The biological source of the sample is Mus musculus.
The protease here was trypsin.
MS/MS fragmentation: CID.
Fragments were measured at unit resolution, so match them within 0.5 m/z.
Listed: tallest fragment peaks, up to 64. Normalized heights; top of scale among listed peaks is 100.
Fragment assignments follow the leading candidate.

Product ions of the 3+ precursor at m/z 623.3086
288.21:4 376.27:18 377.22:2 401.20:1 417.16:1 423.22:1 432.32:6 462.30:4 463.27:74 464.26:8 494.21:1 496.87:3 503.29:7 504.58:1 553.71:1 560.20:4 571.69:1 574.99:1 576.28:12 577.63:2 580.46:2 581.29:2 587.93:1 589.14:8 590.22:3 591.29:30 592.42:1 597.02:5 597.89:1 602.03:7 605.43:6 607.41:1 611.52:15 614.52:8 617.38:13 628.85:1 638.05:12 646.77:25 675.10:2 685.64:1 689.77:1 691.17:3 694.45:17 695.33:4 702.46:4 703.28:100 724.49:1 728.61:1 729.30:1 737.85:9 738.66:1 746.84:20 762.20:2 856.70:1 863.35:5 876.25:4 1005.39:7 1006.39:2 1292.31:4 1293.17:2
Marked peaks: y1 = 376.27; y1 iso1 = 377.22; y6^2 = 432.32; y2 = 463.27; y2 iso1 = 464.26; y7^2 = 496.87; b7^2 = 503.29; b3 = 560.20; y3 = 576.28; b9^2 = 589.14; prec-18^3 = 617.38; b10-18^2 or b10-17^2 = 638.05; b10^2 = 646.77; b11-18^2 = 694.45; b11^2 = 703.28; b12-18^2 = 737.85; b12^2 = 746.84; y6 = 863.35; b6 = 876.25; b7 = 1005.39; b7 iso1 = 1006.39; b10 = 1292.31; b10 iso1 = 1293.17
Interpretation: (tmt)-AC(cam)VDSNEN(deam)GDLSK(tmt)
Confidence in the match: probable, 95%
Modifications: a TMT 6/10/11-plex tag on the N-terminus, carbamidomethylation on C2, deamidation on N8 and a TMT 6/10/11-plex tag on K13
Share of listed intensity explained: 74%
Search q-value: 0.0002